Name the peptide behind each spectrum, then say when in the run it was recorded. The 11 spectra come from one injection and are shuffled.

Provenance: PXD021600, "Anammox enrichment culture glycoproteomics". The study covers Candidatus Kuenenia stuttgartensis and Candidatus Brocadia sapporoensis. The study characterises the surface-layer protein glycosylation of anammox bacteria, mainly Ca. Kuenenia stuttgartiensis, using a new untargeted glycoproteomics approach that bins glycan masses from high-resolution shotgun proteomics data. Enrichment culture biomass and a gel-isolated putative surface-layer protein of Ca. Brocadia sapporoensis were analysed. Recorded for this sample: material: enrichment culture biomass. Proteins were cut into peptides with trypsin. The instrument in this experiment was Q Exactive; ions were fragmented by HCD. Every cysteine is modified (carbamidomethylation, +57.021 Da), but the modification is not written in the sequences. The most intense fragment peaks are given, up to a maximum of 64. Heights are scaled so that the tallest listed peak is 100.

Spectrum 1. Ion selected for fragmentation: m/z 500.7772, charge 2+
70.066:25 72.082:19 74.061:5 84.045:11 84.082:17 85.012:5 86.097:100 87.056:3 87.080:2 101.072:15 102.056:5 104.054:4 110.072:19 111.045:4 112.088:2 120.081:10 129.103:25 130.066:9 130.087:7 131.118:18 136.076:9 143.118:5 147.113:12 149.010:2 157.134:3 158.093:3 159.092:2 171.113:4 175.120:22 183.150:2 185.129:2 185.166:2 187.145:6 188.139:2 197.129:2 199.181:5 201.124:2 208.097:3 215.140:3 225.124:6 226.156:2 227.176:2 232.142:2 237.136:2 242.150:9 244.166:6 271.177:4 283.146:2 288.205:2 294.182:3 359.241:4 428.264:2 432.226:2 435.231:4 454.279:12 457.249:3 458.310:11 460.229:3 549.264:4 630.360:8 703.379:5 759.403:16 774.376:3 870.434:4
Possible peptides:
#1 LQEGDVALR - 0.99
Marked peaks: imm V 72.082 | imm E-H2O 84.045 | imm L/I 86.097 | imm Q 101.072 | imm E 102.056 | imm R-NH3 112.088 | int(VA-CO) 143.118 | int(AL-CO) 157.134 | y(1)-NH3 158.093 | int(VA) 171.113 | y(1) 175.120 | int(AL) 185.129 | b(2)-NH3 225.124 | b(2) 242.150 | y(2)-NH3 271.177 | y(2) 288.205 | y(3) 359.241 | y(8)-H2O++ 435.231 | y(4) 458.310 | y(6) 630.360 | y(7) 759.403 | y(8)-NH3 870.434
RT: 33.9 min

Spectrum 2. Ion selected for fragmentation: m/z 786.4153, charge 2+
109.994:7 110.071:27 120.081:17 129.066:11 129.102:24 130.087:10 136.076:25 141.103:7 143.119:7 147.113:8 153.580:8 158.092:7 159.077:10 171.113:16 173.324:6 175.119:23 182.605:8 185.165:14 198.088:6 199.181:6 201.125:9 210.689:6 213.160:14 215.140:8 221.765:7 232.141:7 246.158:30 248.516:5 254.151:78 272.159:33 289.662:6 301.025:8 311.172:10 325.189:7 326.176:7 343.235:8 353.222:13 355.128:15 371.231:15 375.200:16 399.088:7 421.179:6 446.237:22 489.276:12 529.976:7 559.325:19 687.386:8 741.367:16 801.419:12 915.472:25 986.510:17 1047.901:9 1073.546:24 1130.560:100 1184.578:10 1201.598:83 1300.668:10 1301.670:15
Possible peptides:
#1 ASIVAGSANNQLAEAR - 0.99
Marked peaks: int(AG) 129.066 | int(VA-CO) 143.119 | y(1)-NH3 158.092 | b(2) 159.077 | int(VA) 171.113 | y(1) 175.119 | int(IV-CO) 185.165 | int(SI) 201.125 | int(IV) 213.160 | y(2) 246.158 | b(3)-H2O 254.151 | b(3) 272.159 | a(4) 343.235 | b(4)-H2O 353.222 | b(4) 371.231 | y(3) 375.200 | y(4) 446.237 | y(5) 559.325 | y(6) 687.386 | y(7) 801.419 | y(8) 915.472 | y(9) 986.510 | y(10) 1073.546 | y(11) 1130.560 | y(12)-NH3 1184.578 | y(12) 1201.598 | y(13) 1300.668 | y(13) iso1 1301.670
RT: 41.5 min

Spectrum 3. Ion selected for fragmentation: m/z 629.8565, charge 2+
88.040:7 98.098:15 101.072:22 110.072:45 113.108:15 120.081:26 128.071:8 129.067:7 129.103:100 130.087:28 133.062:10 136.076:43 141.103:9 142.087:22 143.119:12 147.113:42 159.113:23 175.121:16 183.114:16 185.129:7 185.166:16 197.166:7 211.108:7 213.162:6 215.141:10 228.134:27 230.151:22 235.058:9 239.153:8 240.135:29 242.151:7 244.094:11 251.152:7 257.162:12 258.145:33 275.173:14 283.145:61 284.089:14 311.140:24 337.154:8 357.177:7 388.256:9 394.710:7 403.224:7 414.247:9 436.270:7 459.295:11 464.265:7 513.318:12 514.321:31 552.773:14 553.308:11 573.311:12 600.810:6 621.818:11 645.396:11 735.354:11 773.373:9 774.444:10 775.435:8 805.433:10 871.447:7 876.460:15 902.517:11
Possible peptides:
#1 LNEKESVALQK - 0.99
Marked peaks: imm Q 101.072 | y(1)-H2O 129.103 | y(1)-NH3 130.087 | y(1) 147.113 | b(2)-NH3 211.108 | b(2) 228.134 | y(2)-H2O 257.162 | y(2)-NH3 258.145 | y(2) 275.173 | b(3) 357.177 | y(3) 388.256 | y(4) 459.295 | y(10)++ 573.311 | y(6) 645.396 | y(7) 774.444 | b(8) 871.447 | y(8) 902.517
RT: 20.7 min

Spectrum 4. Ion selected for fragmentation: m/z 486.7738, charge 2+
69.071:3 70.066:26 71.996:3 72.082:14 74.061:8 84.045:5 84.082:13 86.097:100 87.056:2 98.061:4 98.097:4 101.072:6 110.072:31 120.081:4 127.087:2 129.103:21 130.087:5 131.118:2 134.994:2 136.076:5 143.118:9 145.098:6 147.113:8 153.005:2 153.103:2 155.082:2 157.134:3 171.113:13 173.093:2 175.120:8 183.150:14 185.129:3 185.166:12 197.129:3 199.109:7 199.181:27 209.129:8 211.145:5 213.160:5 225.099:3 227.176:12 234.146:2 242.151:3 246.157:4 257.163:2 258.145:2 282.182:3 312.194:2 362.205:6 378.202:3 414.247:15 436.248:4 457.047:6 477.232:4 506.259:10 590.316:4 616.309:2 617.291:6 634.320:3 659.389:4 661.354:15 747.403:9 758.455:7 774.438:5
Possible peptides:
#1 TPIAIDSQK - 0.99
Marked peaks: imm P 70.066 | a(1) 74.061 | imm Q-NH3 84.045 | imm K-NH3 84.082 | imm L/I 86.097 | imm Q 101.072 | y(1)-H2O 129.103 | y(1)-NH3 130.087 | y(1) 147.113 | a(2) 171.113 | b(2) 199.109 | y(2)-H2O 257.163 | y(2)-NH3 258.145 | int(PIA) 282.182 | b(3) 312.194 | y(3) 362.205 | y(8)++ 436.248 | y(4) 477.232 | y(5) 590.316 | y(6) 661.354 | y(7) 774.438
RT: 22.7 min

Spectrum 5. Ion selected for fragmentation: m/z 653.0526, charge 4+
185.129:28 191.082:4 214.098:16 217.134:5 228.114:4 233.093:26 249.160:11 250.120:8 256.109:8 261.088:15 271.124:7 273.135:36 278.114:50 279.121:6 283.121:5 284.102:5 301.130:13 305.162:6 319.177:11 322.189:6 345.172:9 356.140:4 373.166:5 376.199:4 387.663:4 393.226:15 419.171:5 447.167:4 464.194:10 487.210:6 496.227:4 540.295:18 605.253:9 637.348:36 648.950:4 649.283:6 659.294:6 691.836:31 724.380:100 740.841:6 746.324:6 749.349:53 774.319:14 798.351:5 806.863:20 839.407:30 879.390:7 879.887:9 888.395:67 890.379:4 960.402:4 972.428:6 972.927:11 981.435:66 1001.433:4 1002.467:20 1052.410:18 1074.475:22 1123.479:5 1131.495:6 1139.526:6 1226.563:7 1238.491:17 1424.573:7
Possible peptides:
#1 ALYNWWYDDRSHYDSPFAFR - 0.99
Marked peaks: b(2) 185.129 | int(YN-CO) 250.120 | int(NW-CO) 273.135 | int(YN) 278.114 | int(NW) 301.130 | y(2)-NH3 305.162 | y(5)++ 319.177 | y(2) 322.189 | int(WW-CO) 345.172 | int(WW) 373.166 | y(3)-NH3 376.199 | y(3) 393.226 | int(YNW) 464.194 | int(NWW) 487.210 | int(DRSH) 496.227 | y(4) 540.295 | y(5) 637.348 | y(11)++ 691.836 | y(6) 724.380 | y(12)-NH3++ 740.841 | y(12)++ 749.349 | y(13)-NH3++ 798.351 | y(13)++ 806.863 | y(7) 839.407 | y(14)-H2O++ 879.390 | y(14)-NH3++ 879.887 | y(14)++ 888.395 | y(15)-H2O++ 972.428 | y(15)-NH3++ 972.927 | y(15)++ 981.435 | y(8) 1002.467 | y(16)++ 1074.475 | y(17)++ 1131.495 | y(9) 1139.526 | y(10) 1226.563
RT: 99.8 min

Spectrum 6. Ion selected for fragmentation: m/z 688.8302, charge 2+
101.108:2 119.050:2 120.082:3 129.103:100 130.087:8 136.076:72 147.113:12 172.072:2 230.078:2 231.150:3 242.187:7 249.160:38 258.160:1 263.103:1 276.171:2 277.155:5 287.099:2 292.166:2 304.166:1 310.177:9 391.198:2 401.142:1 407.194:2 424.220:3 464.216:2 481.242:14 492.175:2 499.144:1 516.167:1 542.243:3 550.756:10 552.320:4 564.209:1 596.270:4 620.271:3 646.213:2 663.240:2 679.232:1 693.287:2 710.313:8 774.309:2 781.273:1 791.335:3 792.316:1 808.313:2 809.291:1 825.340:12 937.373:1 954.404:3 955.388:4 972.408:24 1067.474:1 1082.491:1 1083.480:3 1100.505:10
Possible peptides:
#1 YLKFDNDGNYK - 0.99
Marked peaks: imm K 101.108 | imm F 120.082 | y(1)-H2O 129.103 | y(1)-NH3 130.087 | imm Y 136.076 | y(1) 147.113 | int(GN) 172.072 | int(DN) 230.078 | int(LK) 242.187 | a(2) 249.160 | int(FD) 263.103 | int(KF) 276.171 | b(2) 277.155 | int(NDG) 287.099 | y(2)-H2O 292.166 | y(2) 310.177 | b(6)++ 391.198 | int(NDGN) 401.142 | y(3)-NH3 407.194 | y(3) 424.220 | y(4)-NH3 464.216 | y(4) 481.242 | int(FDND) 492.175 | y(9)-NH3++ 542.243 | y(9)++ 550.756 | b(4) 552.320 | y(5) 596.270 | y(6)-NH3 693.287 | y(6) 710.313 | y(7)-NH3 808.313 | y(7) 825.340 | y(8)-H2O 954.404 | y(8)-NH3 955.388 | y(8) 972.408 | b(9) 1067.474 | y(9)-H2O 1082.491 | y(9)-NH3 1083.480 | y(9) 1100.505
RT: 38.3 min

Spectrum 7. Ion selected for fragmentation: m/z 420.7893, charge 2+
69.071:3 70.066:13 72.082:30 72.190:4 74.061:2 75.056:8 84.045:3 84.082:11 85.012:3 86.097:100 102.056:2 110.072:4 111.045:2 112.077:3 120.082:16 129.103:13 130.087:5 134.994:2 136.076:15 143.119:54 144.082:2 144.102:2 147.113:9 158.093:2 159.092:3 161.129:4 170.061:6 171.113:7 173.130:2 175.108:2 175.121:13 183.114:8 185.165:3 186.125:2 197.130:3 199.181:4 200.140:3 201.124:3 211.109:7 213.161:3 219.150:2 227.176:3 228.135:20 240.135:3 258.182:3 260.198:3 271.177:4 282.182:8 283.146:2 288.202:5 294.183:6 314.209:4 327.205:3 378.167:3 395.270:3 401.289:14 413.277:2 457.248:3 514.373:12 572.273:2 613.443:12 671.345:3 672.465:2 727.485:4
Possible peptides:
#1 LNVLLLR - 0.99
Marked peaks: imm V 72.082 | imm L/I 86.097 | y(1)-NH3 158.093 | y(1) 175.121 | int(VL-CO) 185.165 | int(LL-CO) 199.181 | a(2) 200.140 | b(2)-NH3 211.109 | int(VL) 213.161 | int(LL) 227.176 | b(2) 228.135 | y(2)-NH3 271.177 | y(2) 288.202 | b(3) 327.205 | y(3) 401.289 | y(4) 514.373 | y(5) 613.443 | y(6) 727.485
RT: 63.3 min

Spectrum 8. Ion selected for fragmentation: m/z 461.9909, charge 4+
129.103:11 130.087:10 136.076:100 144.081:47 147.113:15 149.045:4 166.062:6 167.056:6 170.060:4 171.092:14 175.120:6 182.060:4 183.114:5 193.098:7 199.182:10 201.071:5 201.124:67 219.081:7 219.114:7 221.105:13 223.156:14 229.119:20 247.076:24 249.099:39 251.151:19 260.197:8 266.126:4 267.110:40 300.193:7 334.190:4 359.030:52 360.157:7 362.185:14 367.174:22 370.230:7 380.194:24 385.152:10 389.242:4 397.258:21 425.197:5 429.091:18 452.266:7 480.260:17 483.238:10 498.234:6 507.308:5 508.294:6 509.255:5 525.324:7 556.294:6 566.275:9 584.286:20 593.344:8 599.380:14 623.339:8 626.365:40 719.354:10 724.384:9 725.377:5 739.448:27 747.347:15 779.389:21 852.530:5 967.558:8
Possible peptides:
#1 EHLFGYMDLLTQHIK - 0.99
Marked peaks: y(1)-H2O 129.103 | y(1)-NH3 130.087 | imm Y 136.076 | y(1) 147.113 | int(DL-CO) 201.124 | int(MD-CO) 219.081 | int(HL-CO) 223.156 | int(DL) 229.119 | int(MD) 247.076 | b(2)-H2O 249.099 | int(HL) 251.151 | y(2) 260.197 | int(QH) 266.126 | b(2) 267.110 | b(3)-H2O 362.185 | int(TQH) 367.174 | y(6)++ 370.230 | b(3) 380.194 | y(3) 397.258 | int(LTQH) 480.260 | y(4)-H2O 507.308 | y(4)-NH3 508.294 | b(4)-H2O 509.255 | a(5) 556.294 | b(5)-H2O 566.275 | b(5) 584.286 | y(5) 626.365 | a(6) 719.354 | y(12)-H2O++ 724.384 | y(6) 739.448 | b(6) 747.347 | y(7) 852.530 | y(8) 967.558
RT: 88.7 min

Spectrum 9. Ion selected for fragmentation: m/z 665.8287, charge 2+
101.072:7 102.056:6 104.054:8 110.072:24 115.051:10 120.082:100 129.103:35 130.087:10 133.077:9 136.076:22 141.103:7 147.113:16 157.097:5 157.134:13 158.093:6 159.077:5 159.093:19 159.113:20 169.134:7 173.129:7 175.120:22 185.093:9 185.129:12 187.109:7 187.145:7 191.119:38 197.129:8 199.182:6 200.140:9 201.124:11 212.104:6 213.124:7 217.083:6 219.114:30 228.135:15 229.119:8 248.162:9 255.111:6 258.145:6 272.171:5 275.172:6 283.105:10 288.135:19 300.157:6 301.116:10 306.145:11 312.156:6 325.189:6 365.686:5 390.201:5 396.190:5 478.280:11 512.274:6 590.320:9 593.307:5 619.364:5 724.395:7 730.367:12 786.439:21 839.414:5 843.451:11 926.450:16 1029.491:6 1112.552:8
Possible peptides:
#1 FASVSDFSEITK - 0.90
Marked peaks: imm E 102.056 | imm F 120.082 | y(1)-H2O 129.103 | y(1)-NH3 130.087 | y(1) 147.113 | a(2) 191.119 | b(2) 219.114 | y(2) 248.162 | int(ASV) 258.145 | b(3)-H2O 288.135 | b(3) 306.145 | y(6) 724.395 | y(7) 839.414 | y(8) 926.450 | y(10) 1112.552
RT: 70.5 min

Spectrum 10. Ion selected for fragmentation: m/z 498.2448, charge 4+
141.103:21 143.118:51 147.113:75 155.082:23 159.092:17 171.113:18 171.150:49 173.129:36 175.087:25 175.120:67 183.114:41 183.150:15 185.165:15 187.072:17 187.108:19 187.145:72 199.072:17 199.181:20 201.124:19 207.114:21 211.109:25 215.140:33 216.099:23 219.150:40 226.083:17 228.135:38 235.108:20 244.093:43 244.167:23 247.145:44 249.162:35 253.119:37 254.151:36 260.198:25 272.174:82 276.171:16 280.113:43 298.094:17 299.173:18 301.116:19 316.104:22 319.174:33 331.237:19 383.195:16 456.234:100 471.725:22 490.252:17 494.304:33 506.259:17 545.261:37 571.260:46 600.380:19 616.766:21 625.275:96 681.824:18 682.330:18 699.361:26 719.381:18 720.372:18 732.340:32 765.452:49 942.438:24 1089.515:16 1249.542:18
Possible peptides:
#1 LNEGITICFNEKDHGSR - 0.99
Marked peaks: y(1) 175.120 | b(2)-NH3 211.109 | b(2) 228.135 | int(NEG) 301.116 | y(3) 319.174 | y(4) 456.234 | y(8)++ 471.725 | y(9)++ 545.261 | y(5) 571.260 | y(10)-NH3++ 616.766 | y(10)++ 625.275 | y(11)++ 681.824 | y(6)-NH3 682.330 | y(6) 699.361 | y(12)++ 732.340 | y(8) 942.438 | y(9) 1089.515 | y(10) 1249.542
RT: 47.8 min

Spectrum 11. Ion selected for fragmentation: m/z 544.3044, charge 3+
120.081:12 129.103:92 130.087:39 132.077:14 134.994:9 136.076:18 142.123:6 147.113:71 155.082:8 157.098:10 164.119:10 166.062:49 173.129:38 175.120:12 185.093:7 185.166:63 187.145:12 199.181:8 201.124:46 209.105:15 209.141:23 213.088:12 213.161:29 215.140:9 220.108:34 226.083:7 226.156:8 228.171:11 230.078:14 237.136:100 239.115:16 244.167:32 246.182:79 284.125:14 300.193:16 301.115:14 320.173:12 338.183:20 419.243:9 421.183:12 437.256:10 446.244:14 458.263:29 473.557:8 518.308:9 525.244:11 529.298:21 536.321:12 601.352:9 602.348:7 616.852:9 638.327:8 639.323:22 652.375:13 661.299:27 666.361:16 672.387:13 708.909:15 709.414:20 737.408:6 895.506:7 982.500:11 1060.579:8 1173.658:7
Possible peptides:
#1 VHTVVISTQHAPDVK - 0.99
Marked peaks: y(1)-H2O 129.103 | y(1)-NH3 130.087 | y(1) 147.113 | a(2) 209.141 | y(2)-H2O 228.171 | b(2) 237.136 | y(2) 246.182 | int(APD) 284.125 | int(TVV) 300.193 | b(3)-H2O 320.173 | b(3) 338.183 | b(8)++ 419.243 | int(HAPD) 421.183 | b(4) 437.256 | y(4) 458.263 | b(5)-H2O 518.308 | y(5) 529.298 | b(5) 536.321 | y(6) 666.361 | y(9) 982.500
RT: 32.1 min